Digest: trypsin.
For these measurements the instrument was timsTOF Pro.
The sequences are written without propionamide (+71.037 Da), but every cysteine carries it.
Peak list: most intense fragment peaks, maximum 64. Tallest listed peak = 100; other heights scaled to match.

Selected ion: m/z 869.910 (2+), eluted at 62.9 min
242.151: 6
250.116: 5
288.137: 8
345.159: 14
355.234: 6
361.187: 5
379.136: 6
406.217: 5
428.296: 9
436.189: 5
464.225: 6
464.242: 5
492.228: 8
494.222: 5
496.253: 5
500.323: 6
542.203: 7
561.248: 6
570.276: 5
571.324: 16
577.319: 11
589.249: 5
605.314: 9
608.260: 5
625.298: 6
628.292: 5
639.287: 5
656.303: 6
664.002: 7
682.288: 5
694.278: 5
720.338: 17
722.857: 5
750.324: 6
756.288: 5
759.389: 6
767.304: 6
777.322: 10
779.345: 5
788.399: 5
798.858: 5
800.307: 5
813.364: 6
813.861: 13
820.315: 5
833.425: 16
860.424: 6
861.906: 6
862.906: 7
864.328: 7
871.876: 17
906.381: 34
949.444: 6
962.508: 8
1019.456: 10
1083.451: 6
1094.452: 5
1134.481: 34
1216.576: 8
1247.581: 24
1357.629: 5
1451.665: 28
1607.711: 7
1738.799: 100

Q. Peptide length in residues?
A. The peptide is 15 residues long.

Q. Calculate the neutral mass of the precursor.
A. Evaluating 2 × (m/z − 1.00728) gives 1737.805 Da.

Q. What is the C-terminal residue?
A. Residue: lysine (K).

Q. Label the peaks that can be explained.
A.
906.381 → y8
1019.456 → y9 +I
1134.481 → y10 +D
1247.581 → y11 +L
1451.665 → y13 +GF
813.364 → y14 2+ +C
288.137 → b2 +IC
345.159 → b3 +G
492.228 → b4 +F
605.314 → b5 +L
720.338 → b6 +D
833.425 → b7 +I
1607.711 → y14-H2O
577.319 → a5
1738.799 → precursor

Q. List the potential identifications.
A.
#1 ICGFLDIEENENSGK, 0.99